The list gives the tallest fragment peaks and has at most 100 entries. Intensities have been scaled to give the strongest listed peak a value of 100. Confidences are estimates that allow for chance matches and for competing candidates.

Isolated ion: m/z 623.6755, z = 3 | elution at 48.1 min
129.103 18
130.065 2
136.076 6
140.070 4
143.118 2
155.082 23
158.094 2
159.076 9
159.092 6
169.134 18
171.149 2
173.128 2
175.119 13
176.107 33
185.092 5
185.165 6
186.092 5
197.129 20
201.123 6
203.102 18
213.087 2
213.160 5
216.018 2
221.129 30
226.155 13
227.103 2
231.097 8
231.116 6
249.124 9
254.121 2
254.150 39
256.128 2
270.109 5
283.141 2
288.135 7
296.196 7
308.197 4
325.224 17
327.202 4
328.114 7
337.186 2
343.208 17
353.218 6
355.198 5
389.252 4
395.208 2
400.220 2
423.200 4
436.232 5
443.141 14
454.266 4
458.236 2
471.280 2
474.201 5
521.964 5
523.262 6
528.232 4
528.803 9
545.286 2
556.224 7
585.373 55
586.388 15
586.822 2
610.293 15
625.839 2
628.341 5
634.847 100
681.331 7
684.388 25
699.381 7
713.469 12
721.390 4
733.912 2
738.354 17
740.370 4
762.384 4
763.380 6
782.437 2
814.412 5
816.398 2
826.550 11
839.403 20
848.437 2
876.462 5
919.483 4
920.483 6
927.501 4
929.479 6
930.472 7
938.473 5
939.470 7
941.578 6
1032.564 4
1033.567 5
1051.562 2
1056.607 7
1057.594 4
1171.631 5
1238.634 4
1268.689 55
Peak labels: y1 (175.119) | y3 (389.252) | y5 (585.373) | y6 (713.469) | y7 (826.550) | y8 (941.578) | y9 (1056.607) | y9²⁺ (528.803) | y10 (1171.631) | y11 (1268.689) | y11²⁺ (634.847) | y12²⁺ (684.388) | y13²⁺ (733.912) | y14²⁺ (782.437) | y14³⁺ (521.964) | b2 (249.124) | y1-NH3 (158.094) | y11-H2O²⁺ (625.839) | b2-H2O (231.116) | b3-H2O (288.135) | a2 (221.129) | int. GPV (254.150) | int. TGP (256.128) | int. PVV (296.196) | int. KPV (325.224) | int. PDD (328.114) | int. GPVV (353.218) | int. TGPV (355.198) | int. PDDD (443.141) | int. DLKP (454.266) | int. PDDDL (556.224)
Sequences that fit:
#1 FTGPVVPDDDLKPVLTR | almost certain, 99%
Molecular formula: C85H137N21O26
Calculated mass: 1868.0044 Da
Precursor error: +0.2 ppm
Cleavages seen: 13 of 16
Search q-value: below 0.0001
From protein: Thiol:disulfide interchange protein helX (Cytochrome c biogenesis protein helX) (FRAAL1001, Q0RRZ9)
Species: Frankia alni
Order not shown by the fragments: F1-T2, P13-V14, L15-T16

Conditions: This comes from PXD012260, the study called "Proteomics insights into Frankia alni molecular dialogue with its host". Organism of origin: Frankia alni ACN14a. Sample conditions: strain: ACN14a. The protease here was trypsin. The instrument used was Q Exactive.